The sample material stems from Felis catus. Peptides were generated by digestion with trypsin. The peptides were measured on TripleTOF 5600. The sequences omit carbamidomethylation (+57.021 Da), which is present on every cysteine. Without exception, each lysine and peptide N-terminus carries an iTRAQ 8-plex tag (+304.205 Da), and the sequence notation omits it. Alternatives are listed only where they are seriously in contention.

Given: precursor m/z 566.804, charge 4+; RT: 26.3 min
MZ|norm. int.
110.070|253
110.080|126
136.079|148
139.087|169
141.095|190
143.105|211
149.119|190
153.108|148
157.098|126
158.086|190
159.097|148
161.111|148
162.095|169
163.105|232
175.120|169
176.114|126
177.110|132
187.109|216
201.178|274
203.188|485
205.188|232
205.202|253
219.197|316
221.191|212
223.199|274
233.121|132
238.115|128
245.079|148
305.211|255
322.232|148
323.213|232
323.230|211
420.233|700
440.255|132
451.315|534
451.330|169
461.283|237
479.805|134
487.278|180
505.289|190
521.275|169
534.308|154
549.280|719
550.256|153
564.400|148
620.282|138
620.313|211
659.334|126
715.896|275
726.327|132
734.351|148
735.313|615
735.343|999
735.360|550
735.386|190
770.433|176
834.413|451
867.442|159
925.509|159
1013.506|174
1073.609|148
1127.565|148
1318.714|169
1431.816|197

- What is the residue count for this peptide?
  Its length is 14 residues.

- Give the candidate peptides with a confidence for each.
  DEADVLEDDRTHIK [almost certain]

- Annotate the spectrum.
  m/z 110.07: H immonium
m/z 305.21: tag ion
m/z 420.23: b1
m/z 451.32: y1
m/z 479.81: y5++
m/z 549.28: b2
m/z 564.40: y2
m/z 620.31: b3
m/z 715.90: y9++
m/z 735.34: b4
m/z 834.41: b5

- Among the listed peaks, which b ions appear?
  b1, b2, b3, b4 and b5.

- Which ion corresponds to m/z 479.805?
  m/z: 479.805 | Ion: y5++ | Description: the last 5 residues (RTHIK), charge 2+

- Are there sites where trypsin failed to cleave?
  Yes: after R10 (1 in all).